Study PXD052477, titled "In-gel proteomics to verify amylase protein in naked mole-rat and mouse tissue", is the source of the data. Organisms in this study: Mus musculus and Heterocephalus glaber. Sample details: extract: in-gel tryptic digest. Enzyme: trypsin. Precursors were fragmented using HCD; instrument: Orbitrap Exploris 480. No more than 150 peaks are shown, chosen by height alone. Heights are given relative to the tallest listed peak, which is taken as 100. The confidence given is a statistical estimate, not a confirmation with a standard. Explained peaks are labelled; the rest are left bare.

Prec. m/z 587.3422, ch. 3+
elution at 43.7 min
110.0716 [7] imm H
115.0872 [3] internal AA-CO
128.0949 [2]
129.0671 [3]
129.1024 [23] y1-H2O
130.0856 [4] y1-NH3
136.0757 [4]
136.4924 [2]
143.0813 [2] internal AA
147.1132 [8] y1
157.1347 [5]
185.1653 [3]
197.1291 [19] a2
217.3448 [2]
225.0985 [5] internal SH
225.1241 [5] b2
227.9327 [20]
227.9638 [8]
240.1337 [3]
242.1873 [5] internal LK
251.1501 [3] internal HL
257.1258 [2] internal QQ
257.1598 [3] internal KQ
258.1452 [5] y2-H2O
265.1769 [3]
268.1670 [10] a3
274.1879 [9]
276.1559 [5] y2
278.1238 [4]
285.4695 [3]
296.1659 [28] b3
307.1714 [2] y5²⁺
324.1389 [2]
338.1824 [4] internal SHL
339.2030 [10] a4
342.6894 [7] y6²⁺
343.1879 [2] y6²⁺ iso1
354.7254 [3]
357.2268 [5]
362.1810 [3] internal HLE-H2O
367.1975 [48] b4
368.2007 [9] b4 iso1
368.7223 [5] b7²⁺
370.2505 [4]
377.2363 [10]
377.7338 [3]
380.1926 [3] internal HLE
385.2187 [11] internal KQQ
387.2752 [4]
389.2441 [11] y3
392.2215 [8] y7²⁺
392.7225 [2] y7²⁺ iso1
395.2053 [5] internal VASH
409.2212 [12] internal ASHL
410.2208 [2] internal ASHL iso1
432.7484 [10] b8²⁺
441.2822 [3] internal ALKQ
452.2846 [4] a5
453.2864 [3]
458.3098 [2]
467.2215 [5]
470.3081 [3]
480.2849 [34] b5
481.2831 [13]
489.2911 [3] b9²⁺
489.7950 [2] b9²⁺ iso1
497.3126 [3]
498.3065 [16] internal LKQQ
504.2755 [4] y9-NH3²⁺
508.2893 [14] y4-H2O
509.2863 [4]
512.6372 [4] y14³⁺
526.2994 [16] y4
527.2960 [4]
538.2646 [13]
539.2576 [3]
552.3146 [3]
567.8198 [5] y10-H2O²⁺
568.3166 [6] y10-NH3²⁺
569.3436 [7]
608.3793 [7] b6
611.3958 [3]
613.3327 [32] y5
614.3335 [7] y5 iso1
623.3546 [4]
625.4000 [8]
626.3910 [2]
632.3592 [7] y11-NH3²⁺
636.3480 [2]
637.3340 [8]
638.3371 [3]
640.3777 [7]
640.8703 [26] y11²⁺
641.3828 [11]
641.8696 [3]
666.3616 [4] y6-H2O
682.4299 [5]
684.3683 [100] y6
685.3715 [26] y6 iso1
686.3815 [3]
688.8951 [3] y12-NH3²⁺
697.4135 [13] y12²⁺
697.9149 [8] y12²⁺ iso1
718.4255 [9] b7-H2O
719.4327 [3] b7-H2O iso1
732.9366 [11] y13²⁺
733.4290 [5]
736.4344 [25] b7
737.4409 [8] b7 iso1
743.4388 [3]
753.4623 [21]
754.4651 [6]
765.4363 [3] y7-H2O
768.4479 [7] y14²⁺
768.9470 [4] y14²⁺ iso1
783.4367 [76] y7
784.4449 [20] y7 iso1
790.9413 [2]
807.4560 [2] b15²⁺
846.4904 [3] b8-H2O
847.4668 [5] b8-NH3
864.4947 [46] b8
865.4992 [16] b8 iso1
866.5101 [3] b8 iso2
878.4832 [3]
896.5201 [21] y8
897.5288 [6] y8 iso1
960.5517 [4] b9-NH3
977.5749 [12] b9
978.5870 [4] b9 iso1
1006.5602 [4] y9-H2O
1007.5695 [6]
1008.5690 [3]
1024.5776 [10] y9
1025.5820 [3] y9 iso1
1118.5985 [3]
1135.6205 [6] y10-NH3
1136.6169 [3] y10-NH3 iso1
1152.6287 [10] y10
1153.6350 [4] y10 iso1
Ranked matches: {"[Gln->pyro-Glu]-QLAALKQQLVASHLEK": "high, 99%"}
Modified residues: cyclisation to pyroglutamate on the N-terminus
Elemental formula: C79H134N22O23
Monoisotopic mass: 1758.9992 Da
Mass error: +3.2 ppm
Share of listed intensity explained: 78%
Bonds covered: 14 of 15
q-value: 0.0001
Precursor neutral mass: 1759.005 Da
Stretches of unproven order: Q1-L2